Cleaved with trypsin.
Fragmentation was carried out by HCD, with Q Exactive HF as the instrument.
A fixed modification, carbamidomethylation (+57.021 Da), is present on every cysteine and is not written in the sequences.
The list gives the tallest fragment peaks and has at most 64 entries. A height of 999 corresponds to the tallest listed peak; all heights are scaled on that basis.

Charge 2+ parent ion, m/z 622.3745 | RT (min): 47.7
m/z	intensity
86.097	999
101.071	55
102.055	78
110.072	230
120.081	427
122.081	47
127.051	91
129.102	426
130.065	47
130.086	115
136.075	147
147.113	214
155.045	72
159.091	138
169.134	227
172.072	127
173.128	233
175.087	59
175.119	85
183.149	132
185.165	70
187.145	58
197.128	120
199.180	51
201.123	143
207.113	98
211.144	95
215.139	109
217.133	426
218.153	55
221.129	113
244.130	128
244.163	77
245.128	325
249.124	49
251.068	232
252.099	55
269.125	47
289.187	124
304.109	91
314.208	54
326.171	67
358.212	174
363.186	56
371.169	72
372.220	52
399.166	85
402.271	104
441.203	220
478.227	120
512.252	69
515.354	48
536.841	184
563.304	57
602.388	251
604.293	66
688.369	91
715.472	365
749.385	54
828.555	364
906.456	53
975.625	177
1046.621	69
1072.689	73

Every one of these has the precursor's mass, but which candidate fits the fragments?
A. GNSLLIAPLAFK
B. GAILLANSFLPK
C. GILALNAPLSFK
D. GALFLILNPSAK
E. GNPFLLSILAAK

E
Matched b and y ion counts: 4 for A, 2 for B, 1 for C, 2 for D and 11 for E.

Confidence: secure, 99%
Annotated peaks: {"147.11": "y1", "289.19": "y3", "402.27": "y4", "515.35": "y5", "602.39": "y6", "715.47": "y7", "828.56": "y8", "975.63": "y9", "536.84": "y10²⁺", "172.07": "b2", "269.13": "b3", "129.10": "y1-H2O", "130.09": "y1-NH3", "201.12": "y2-NH3", "155.05": "b2-NH3", "252.10": "b3-NH3", "399.17": "b4-NH3", "512.25": "b5-NH3", "217.13": "int. PF-CO", "245.13": "int. PF", "314.21": "int. LLS", "358.21": "int. PFL", "86.10": "L/I immonium", "120.08": "F immonium"}